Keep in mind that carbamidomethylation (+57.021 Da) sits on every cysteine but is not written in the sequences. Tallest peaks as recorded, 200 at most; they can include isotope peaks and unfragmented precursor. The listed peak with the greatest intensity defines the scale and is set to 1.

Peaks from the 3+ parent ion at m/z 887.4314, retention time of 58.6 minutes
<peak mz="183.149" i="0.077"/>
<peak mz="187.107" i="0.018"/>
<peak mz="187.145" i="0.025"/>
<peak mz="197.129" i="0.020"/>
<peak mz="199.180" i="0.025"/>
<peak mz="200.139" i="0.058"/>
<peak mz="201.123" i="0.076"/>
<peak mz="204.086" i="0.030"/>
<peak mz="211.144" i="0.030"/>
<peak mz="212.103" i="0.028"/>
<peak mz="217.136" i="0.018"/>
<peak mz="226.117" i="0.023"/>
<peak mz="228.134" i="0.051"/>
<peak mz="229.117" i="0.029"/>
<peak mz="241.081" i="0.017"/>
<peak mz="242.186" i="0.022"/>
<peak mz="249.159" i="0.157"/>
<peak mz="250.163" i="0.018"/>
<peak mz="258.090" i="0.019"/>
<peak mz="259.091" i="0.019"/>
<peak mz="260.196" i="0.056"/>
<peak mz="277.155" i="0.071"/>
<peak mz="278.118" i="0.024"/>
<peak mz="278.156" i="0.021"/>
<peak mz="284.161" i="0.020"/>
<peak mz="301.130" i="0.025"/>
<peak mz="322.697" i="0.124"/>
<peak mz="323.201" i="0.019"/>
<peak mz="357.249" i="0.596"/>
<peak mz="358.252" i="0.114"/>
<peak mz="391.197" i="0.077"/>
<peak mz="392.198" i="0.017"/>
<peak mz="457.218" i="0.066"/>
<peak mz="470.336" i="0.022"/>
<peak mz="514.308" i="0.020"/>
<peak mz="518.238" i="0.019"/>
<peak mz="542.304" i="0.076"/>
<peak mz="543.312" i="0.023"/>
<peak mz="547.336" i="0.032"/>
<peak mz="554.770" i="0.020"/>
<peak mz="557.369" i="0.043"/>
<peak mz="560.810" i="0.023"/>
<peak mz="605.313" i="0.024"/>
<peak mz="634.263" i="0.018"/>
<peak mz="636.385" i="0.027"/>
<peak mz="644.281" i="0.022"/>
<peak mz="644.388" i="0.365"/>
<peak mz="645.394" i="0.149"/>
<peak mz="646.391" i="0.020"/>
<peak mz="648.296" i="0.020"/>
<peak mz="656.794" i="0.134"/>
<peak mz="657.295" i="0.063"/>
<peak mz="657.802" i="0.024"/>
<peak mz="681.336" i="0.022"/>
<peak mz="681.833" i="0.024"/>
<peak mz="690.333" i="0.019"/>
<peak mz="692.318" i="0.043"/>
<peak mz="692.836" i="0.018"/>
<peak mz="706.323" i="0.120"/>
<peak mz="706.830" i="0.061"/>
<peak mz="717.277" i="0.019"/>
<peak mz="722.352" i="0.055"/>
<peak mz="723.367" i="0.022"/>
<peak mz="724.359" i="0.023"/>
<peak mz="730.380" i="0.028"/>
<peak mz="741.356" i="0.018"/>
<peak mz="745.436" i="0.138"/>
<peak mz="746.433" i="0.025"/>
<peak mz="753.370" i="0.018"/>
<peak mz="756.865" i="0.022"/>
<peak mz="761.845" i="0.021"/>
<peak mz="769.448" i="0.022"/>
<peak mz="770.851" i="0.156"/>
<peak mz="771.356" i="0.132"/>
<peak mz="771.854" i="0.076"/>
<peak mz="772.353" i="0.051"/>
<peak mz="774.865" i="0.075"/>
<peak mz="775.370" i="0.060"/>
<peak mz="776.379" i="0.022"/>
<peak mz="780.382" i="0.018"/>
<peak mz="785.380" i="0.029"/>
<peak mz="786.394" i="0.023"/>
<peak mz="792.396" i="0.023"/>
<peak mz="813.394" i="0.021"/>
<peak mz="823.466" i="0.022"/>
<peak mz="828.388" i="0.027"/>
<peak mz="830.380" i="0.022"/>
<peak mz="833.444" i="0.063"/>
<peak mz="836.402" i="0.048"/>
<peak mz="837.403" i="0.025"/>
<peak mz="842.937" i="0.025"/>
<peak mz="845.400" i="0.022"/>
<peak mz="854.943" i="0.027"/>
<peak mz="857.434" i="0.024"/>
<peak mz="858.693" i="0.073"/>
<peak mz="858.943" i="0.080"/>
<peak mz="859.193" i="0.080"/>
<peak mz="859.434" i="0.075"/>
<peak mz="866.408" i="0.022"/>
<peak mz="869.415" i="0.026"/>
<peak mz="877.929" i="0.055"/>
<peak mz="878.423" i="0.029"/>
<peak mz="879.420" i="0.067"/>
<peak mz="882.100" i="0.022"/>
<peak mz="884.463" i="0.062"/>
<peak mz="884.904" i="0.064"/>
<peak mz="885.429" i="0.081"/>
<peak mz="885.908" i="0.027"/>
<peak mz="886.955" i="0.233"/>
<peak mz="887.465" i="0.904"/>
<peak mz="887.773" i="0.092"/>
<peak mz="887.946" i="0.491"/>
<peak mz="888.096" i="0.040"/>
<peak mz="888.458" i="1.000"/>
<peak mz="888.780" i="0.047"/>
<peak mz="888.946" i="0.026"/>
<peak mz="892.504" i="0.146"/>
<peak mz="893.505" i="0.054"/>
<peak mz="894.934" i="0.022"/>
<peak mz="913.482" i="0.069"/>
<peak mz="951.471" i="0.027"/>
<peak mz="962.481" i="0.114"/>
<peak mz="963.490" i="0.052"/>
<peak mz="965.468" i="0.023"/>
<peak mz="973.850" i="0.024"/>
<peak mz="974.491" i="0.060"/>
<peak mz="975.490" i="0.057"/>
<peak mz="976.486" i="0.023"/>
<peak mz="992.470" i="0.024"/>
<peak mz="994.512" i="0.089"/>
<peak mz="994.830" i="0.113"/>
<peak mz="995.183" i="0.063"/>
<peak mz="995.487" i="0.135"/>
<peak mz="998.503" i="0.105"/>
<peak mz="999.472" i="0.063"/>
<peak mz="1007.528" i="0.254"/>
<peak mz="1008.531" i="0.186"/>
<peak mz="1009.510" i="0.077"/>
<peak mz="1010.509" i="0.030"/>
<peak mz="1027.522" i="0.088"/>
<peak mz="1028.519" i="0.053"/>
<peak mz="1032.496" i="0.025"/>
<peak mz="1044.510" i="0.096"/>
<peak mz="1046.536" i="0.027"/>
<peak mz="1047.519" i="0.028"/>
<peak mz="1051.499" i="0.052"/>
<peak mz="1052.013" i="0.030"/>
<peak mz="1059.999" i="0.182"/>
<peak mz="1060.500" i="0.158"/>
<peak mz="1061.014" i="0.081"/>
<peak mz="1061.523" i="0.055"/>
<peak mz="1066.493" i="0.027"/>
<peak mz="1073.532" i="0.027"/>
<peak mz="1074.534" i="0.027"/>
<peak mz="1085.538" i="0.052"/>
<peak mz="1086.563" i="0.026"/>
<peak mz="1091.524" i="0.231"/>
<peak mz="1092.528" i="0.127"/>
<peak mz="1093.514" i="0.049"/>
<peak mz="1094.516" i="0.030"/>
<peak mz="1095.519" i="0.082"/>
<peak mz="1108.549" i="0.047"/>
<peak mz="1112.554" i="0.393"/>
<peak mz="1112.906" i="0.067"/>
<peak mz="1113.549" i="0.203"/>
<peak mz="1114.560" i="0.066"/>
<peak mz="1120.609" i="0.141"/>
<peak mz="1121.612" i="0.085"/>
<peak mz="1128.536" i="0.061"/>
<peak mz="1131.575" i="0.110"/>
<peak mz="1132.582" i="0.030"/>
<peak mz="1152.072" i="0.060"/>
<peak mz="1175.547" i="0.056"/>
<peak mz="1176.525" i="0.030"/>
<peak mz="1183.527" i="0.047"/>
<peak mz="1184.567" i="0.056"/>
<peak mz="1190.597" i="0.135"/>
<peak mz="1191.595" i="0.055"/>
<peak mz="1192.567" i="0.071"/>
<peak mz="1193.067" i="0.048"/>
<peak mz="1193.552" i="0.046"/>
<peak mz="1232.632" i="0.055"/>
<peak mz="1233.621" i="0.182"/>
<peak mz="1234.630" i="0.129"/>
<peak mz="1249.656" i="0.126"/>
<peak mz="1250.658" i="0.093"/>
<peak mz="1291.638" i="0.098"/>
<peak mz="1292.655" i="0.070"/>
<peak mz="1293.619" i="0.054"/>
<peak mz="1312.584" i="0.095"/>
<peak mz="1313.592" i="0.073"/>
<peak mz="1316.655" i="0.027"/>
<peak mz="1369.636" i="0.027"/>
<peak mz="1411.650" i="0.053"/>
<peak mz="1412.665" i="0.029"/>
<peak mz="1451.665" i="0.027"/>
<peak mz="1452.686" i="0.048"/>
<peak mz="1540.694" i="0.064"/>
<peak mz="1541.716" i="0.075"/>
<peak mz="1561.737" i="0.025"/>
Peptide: LYNISGHVNNPCTVEEEM[Oxidation]SIPLK 99%
Mods: oxidation on M18; Share of listed intensity explained: 23%; Cleavages seen: 15 of 22; Residues the ladder does not order: L1-Y2, I4-V8, E17-M18, L22-K23
Peak identities: 249.159 a2, 250.163 a2 M+1, 260.196 y2, 277.155 b2, 278.156 b2 M+1, 357.249 y3, 358.252 y3 M+1, 391.197 b3, 392.198 b3 M+1, 470.336 y4, 557.369 y5, 605.313 b11++, 769.448 y7-CH4SO, 774.865 y13++, 775.370 y13++ M+1, 833.444 y7, 884.463 b8, 962.481 y8, 963.490 y8 M+1, 998.503 b9, 1073.532 y9-H2O, 1074.534 y9-H2O M+1, 1091.524 y9, 1092.528 y9 M+1, 1095.519 b10-NH3, 1112.554 b10, 1113.549 b10 M+1, 1114.560 b10 M+2, 1190.597 y10, 1191.595 y10 M+1, 1192.567 y21++, 1193.067 y21++ M+1, 1291.638 y11, 1369.636 b12, 1451.665 y12, 1452.686 b13-H2O
Another precursor seems to contribute: IKYHPDGEGGEEVEIDFTPPFKR (3+, m/z 887.44): 242.186 b2, 542.304 b4, 547.336 y4, 644.388 y5, 745.436 y6, 892.504 y7, 1007.528 y8, 1120.609 y9, 1249.656 y10, 1312.584 b12, 1411.650 b13, 1540.694 b14

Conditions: Sample: Nasonia vitripennis. Digestion: trypsin. Tandem mass spectra were obtained on Q Exactive HF.